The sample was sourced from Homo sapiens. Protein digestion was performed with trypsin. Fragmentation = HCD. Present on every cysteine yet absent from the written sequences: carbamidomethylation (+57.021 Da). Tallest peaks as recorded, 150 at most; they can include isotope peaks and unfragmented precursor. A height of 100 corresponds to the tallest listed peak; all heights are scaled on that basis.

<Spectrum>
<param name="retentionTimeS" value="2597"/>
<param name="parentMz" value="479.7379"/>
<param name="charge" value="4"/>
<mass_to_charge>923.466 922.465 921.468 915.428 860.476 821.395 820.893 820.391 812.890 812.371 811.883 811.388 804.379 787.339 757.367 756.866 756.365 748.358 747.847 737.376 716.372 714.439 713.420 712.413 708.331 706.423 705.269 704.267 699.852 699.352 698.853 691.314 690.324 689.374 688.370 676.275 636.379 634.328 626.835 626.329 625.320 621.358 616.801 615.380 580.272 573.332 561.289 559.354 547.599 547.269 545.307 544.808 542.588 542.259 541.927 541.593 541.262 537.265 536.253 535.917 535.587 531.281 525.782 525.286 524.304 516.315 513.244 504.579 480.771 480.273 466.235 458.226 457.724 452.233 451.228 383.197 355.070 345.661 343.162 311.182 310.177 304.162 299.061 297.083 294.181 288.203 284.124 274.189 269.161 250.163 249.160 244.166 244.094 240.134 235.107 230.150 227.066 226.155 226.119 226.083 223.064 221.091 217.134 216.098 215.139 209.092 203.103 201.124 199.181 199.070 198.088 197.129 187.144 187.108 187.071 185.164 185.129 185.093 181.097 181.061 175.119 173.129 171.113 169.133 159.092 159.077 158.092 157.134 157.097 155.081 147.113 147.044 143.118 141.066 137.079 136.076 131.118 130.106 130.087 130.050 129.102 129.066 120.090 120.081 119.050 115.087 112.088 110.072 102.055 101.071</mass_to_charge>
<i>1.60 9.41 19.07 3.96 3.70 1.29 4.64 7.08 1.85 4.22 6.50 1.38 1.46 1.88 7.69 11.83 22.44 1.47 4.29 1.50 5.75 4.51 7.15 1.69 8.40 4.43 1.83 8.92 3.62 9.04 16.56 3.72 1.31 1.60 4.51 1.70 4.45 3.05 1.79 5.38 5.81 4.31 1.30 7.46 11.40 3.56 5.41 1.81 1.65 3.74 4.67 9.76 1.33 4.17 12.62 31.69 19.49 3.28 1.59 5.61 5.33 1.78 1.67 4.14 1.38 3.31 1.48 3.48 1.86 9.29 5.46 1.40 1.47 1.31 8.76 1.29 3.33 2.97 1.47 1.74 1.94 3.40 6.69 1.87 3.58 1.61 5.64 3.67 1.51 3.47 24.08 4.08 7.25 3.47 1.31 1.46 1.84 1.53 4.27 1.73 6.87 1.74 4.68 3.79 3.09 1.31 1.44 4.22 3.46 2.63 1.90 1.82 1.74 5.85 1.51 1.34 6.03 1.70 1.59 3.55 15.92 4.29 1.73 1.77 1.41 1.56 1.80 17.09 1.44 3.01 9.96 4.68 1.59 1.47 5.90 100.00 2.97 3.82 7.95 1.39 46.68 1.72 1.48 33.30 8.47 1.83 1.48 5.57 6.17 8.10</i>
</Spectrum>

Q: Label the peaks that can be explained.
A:
175.119: y1
304.162: y2
451.228: y3
226.119: y3^2+
580.272: y4
708.331: y5
561.289: y8^2+
625.320: y9^2+
698.853: y10^2+
466.235: y10^3+
756.365: y11^2+
504.579: y11^3+
820.391: y12^2+
547.269: y12^3+
158.092: y1-NH3
690.324: y5-H2O
345.661: y5-H2O^2+
616.801: y9-NH3^2+
747.847: y11-NH3^2+
811.388: y12-H2O^2+
811.883: y12-NH3^2+
249.160: a2
216.098: internal QD-CO
244.094: internal QD
101.071: imm. Q
102.055: imm. E
112.088: imm. R-NH3
120.081: imm. F
136.076: imm. Y
137.079: imm. Y iso1
250.163: a2 iso1
452.233: y3 iso1
547.599: y12^3+ iso1
699.352: y10^2+ iso1
699.852: y10^2+ iso2
756.866: y11^2+ iso1
757.367: y11^2+ iso2
820.893: y12^2+ iso1
821.395: y12^2+ iso2

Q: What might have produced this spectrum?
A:
#1 YIQDFQREKQEFER: 0.99

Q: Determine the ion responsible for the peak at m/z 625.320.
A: The ion at m/z 625.320 is y9^2+, corresponding to the last 9 residues (QREKQEFER), charge 2+.

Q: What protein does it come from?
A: Nucleolar transcription factor 1 (UBTF, P17480), residues 161 to 174.